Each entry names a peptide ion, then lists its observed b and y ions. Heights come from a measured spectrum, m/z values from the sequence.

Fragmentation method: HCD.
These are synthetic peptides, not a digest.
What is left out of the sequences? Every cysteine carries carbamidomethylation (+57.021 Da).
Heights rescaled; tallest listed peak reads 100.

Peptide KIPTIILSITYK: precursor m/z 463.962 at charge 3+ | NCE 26
147.113	12	y1
310.176	13	y2
333.731	2	b6^2+
362.716	10	y6^2+
390.273	2	b7^2+
411.224	23	y3
440.287	18	b4
524.308	18	y4
553.371	75	b5
611.340	100	y5
631.392	3	y11^2+
666.455	43	b6
724.424	92	y6
837.508	19	y7
866.571	2	b8

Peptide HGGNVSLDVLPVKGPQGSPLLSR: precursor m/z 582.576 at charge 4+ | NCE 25
175.119	1	y1
233.114	1	b5^2+
262.151	1	y2
276.630	3	b6^2+
293.190	3	y5^2+
333.172	2	b7^2+
336.706	1	y6^2+
366.152	2	b4
375.235	1	y3
390.685	14	b8^2+
440.220	15	b9^2+
445.930	14	y13^3+
465.220	9	b5
477.772	1	y9^2+
483.624	4	y14^3+
488.319	1	y4
496.762	3	b10^2+
506.283	1	y10^2+
545.288	1	b11^2+
552.253	9	b6
570.330	7	y11^2+
585.372	4	y5
619.864	2	y12^2+
665.337	3	b7
668.391	100	y13^2+
672.404	1	y6
687.380	1	b14^2+
724.933	21	y14^2+
729.425	1	y7
774.467	5	y15^2+
780.363	19	b8
831.981	8	y16^2+
879.432	15	b9
888.523	2	y17^2+
932.039	1	y18^2+
954.537	1	y9
992.516	2	b10
1011.558	3	y10
1139.653	1	y11

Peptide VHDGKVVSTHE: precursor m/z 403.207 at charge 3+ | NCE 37
148.060	13	y1
237.135	64	b2
269.143	18	b5^2+
285.119	100	y2
352.162	5	b3
386.167	23	y3
400.219	18	y7^2+
409.183	9	b4
473.199	49	y4
537.278	11	b5
572.267	40	y5
636.346	5	b6
671.336	10	y6

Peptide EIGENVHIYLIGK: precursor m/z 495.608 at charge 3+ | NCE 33
147.113	15	y1
204.134	67	y2
243.134	5	b2
317.218	22	y3
422.258	32	y7^2+
430.302	11	y4
471.792	11	y8^2+
528.814	29	y9^2+
593.366	25	y5
621.846	100	y11^2+
678.388	2	y12^2+
706.450	21	y6
843.509	34	y7
942.577	4	y8
1056.620	3	y9

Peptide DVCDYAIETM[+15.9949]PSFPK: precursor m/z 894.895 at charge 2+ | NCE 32
147.113	10	y1
215.103	29	b2
244.166	75	y2
375.133	27	b3
391.234	22	y3
478.266	5	y4
490.160	31	b4
575.319	100	y5
653.224	10	b5
722.354	14	y6
724.261	23	b6
823.402	27	y7
837.345	5	b7
952.444	54	y8
1065.529	47	y9
1136.566	43	y10
1299.629	13	y11
1414.656	9	y12
1574.687	3	y13

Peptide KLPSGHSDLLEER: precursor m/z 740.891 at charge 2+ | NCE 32
175.119	16	y1
242.186	4	b2
304.162	13	y2
499.749	7	y8^2+
528.259	8	y9^2+
571.775	14	y10^2+
620.302	100	y11^2+
659.372	9	y5
676.844	13	y12^2+
774.399	6	y6
861.431	19	y7
998.490	6	y8
1055.512	7	y9
1142.544	9	y10
1239.596	35	y11

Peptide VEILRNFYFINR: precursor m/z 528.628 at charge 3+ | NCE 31
175.119	4	y1
229.118	19	b2
275.161	1	y4^2+
289.162	3	y2
342.202	1	b3
363.219	1	b6^2+
402.246	8	y3
436.753	1	b7^2+
549.314	20	y4
565.299	5	y8^2+
611.388	1	b5
621.841	22	y9^2+
678.383	100	y10^2+
712.378	7	y5
725.430	4	b6
742.904	56	y11^2+
859.446	1	y6
872.499	6	b7
973.489	2	y7
1035.562	3	b8
1182.631	1	b9

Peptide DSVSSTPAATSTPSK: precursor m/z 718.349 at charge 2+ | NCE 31
147.113	12	y1
203.066	13	b2
302.135	13	b3
331.198	13	y3
389.167	15	b4
430.230	7	y9^2+
432.245	5	y4
519.277	4	y5
620.325	9	y6
691.362	7	y7
859.452	100	y9
960.500	18	y10
1047.532	24	y11
1134.564	35	y12

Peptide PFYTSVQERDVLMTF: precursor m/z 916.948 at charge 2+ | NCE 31
166.086	16	y1
245.128	100	b2
267.134	59	y2
398.174	9	y3
408.192	35	b3
509.239	16	b4
511.258	2	y4
554.775	2	b9^2+
596.271	7	b5
612.288	53	b10^2+
661.822	54	b11^2+
662.832	16	y11^2+
695.340	4	b6
718.364	29	b12^2+
783.885	4	b13^2+
823.398	1	b7
834.409	4	b14^2+
881.455	11	y7
1010.498	12	y8
1108.542	2	b9
1138.556	23	y9
1223.569	12	b10
1237.625	15	y10
1322.638	21	b11
1324.657	31	y11
1425.704	25	y12
1435.722	25	b12
1566.762	12	b13
1588.768	20	y13
1735.836	2	y14

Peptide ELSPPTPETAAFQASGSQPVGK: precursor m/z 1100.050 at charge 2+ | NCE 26
204.134	2	y2
243.134	1	b2
330.166	1	b3
400.255	7	y4
427.219	1	b4
528.314	1	y5
615.346	1	y6
625.319	3	b6
672.367	1	y7
759.400	2	y8
787.894	3	y16^2+
830.437	2	y9
838.418	1	y17^2+
851.415	1	b8
886.944	1	y18^2+
935.471	100	y19^2+
952.462	1	b9
958.495	2	y10
978.987	12	y20^2+
1023.499	1	b10
1094.536	1	b11
1105.564	2	y11
1176.601	2	y12
1241.605	1	b12
1247.638	2	y13
1348.686	2	y14
1369.663	1	b13
1440.701	1	b14
1477.728	1	y15
1574.781	12	y16
1675.829	1	y17
1772.881	3	y18
1799.845	1	b18
1869.934	1	y19
1995.966	1	b20

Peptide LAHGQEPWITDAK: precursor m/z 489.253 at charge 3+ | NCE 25
147.113	11	y1
185.128	3	b2
218.150	35	y2
274.158	12	y5^2+
318.659	10	b6^2+
322.187	6	b3
333.177	9	y3
367.185	44	b7^2+
415.724	61	y7^2+
434.225	62	y4
460.225	16	b8^2+
507.267	21	b5
516.767	6	b9^2+
547.309	100	y5
636.310	73	b6
733.388	36	y6
830.441	30	y7
919.442	28	b8

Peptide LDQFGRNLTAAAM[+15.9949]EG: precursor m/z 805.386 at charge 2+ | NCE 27
205.082	10	y2
229.118	4	b2
352.117	100	y3
357.177	14	b3
416.209	1	b7^2+
423.154	44	y4
472.751	2	b8^2+
494.192	24	y5
504.245	3	b4
523.275	7	b9^2+
525.256	1	y10^2+
558.793	26	b10^2+
561.267	1	b5
565.229	17	y6
594.312	45	b11^2+
629.831	34	b12^2+
666.276	12	y7
691.330	3	y13^2+
703.348	16	b13^2+
717.368	8	b6
767.870	7	b14^2+
779.360	1	y8
831.411	10	b7
944.495	32	b8
1045.542	43	b9
1049.504	3	y10
1106.526	12	y11
1116.580	68	b10
1187.617	91	b11
1253.594	8	y12
1258.654	90	b12
1405.689	11	b13